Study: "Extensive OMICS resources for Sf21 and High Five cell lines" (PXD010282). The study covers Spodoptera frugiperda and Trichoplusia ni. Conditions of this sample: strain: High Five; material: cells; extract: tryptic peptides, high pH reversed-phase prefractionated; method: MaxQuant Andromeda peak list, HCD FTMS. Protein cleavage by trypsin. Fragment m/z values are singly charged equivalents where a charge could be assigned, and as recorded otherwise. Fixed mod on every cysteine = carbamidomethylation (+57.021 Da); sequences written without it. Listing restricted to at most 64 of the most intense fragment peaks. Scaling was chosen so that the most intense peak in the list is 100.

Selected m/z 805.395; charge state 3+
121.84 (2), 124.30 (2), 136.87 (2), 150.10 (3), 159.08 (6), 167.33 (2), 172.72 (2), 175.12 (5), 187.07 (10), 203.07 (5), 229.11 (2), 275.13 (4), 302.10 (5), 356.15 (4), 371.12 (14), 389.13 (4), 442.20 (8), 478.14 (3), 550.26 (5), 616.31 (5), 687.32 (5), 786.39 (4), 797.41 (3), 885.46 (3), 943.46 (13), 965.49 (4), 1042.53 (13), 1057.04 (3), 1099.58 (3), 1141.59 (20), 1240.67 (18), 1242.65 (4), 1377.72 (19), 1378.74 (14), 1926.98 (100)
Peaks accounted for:
a2: 159.08
y1: 175.12
b2: 187.07
internal-DS: 203.07
internal-HH: 275.13
b3: 302.10
b4-H2O: 371.12
b4: 389.13
internal-PQTD: 442.20
internal-PDTVH: 550.26
y5: 616.31
internal-PDTVHH: 687.32
y21+++: 786.39
y8: 943.46
y9: 1042.53
y19++: 1057.04
y10: 1141.59
y11: 1240.67
y12: 1377.72
y17: 1926.98
Suggested sequence: GEDSVPDTVHHVVVNVNPQTDR
Reliability: 0.99
Modified residues: none
Elemental formula: C101H160N32O37
Theoretical neutral mass: 2413.1622 Da
Explained intensity: 84%
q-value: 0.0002
Protein's organism: Trichoplusia ni
Order not fixed by the main ion series: P6-H10, N15-N17, P18-D21